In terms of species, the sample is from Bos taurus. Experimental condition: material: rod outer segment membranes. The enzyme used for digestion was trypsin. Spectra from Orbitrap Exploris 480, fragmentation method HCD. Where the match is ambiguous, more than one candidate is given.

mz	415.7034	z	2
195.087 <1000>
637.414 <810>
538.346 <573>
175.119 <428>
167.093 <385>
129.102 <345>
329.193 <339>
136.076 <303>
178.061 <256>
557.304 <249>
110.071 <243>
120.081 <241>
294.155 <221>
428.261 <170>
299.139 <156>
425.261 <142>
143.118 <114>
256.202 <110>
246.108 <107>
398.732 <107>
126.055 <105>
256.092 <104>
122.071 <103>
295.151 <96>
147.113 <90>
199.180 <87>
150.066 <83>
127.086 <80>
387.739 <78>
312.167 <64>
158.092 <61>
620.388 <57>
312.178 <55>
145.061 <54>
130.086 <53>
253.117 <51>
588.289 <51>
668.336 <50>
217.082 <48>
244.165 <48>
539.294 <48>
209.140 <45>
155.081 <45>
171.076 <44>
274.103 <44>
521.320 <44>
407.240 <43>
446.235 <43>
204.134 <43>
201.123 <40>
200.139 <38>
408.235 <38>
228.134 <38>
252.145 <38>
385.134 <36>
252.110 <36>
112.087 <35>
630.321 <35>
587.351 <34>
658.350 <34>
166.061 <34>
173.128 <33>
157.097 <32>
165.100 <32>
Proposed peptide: (cam)-DTEVPGR
Confidence in the match: 0.80
Other contenders: D(cam)TEVPGR (0.10)
The site of the modification is ambiguous.
Protein's organism: Bos taurus; Neutral mass: 829.392 Da
Peak assignments, taking the likeliest candidate: Imm-R-NH3 at 112.087, a1 at 145.061, y1-NH3 at 158.092, y1 at 175.119, a2 at 246.108, b2-H2O at 256.092, b2 at 274.103, y3-NH3 at 312.167, y3 at 329.193, b3-H2O at 385.134, y4 at 428.261, y5-H2O at 539.294, y5 at 557.304, y6 at 658.350